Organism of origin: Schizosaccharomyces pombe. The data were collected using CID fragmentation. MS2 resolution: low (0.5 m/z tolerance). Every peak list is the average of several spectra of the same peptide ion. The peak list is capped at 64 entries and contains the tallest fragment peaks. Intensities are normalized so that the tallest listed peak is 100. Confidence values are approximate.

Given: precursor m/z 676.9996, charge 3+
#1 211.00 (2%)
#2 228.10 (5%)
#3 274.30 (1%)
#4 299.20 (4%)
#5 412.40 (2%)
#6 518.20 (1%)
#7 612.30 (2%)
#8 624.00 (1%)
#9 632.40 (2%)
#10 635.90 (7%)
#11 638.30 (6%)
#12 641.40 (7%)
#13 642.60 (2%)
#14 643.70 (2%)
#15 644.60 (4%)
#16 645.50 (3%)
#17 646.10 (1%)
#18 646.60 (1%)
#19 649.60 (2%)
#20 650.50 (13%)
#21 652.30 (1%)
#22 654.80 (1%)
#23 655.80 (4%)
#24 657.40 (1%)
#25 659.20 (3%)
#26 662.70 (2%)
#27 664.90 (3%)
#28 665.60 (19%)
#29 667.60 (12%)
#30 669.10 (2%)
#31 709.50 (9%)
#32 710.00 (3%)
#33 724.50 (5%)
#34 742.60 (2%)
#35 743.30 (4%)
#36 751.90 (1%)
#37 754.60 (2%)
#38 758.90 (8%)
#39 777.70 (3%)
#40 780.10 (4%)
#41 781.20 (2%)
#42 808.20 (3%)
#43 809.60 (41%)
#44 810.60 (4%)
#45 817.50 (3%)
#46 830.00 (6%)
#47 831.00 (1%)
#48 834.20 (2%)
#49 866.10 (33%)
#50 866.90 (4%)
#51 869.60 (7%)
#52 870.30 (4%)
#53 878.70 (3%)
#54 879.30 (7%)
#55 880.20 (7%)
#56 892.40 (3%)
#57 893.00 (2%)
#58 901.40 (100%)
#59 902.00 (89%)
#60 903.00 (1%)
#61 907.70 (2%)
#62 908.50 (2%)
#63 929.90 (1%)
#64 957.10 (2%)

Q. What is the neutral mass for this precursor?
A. Mass (neutral) 2027.977 Da, computed as (m/z − 1.00728) × 3.

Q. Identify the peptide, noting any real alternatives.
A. VQAITVM[Oxidation]GADC[Carbamidomethyl]IVHDEVR
How sure: confident, 99%

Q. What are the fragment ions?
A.
635.90  y11++
709.50  y12++
758.90  y13++
809.60  y14++
866.10  y15++
901.40  y16++
228.10  b2
299.20  b3
878.70  b16++

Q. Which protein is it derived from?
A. Probable mannose-1-phosphate guanyltransferase (SPBC13G1.02, O60064), residues 375 to 392.

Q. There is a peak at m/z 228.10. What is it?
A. m/z 228.10 = b2; the first 2 residues (VQ), charge 1+.